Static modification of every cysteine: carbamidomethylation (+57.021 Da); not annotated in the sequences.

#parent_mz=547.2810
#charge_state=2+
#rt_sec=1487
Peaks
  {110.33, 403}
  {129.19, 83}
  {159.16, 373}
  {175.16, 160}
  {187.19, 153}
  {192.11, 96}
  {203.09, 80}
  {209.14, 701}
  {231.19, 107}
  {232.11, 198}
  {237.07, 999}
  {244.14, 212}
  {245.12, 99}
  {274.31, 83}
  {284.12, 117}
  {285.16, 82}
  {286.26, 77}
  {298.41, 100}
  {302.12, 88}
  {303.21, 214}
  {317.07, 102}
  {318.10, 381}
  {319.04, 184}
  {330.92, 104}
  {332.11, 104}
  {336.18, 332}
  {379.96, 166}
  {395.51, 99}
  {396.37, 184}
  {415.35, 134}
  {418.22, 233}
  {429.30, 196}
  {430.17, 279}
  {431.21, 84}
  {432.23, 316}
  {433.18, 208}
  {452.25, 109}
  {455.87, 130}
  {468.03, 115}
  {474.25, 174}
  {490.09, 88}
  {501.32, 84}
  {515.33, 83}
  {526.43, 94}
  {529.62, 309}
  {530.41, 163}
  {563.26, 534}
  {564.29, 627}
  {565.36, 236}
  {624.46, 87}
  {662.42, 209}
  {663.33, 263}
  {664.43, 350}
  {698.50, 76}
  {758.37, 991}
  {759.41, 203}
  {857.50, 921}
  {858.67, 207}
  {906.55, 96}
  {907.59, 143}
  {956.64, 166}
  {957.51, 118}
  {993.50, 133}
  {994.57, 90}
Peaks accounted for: b(2) = 237.07, y(6) = 758.37, y(7) = 857.50, a(2) = 209.14, b(3)-H2O = 318.10, immonium W = 159.16, b(3) = 336.18, y(3) = 418.22, y(7) iso1 = 858.67, y(6) iso1 = 759.41, y(7)²⁺ = 429.30, y(1) = 175.16
Peptide: HVVPQDGWR
Match confidence: 0.99
Could also be: n/a
Modified residues: none
Elemental formula: C49H72N16O13
Calculated monoisotopic mass: 1092.5465 Da
Precursor neutral mass: 1092.547 Da
Order not fixed by the main ion series: H1-V2, P4-D6, G7-W8

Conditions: Taxonomy: Methylorubrum extorquens PA1. Sample conditions: strain: PA1; material: bacterial cells. Proteins were cut into peptides with trypsin. Mass spectrometer Orbitrap Fusion, fragmentation HCD. Fragment tolerance: 0.5 m/z.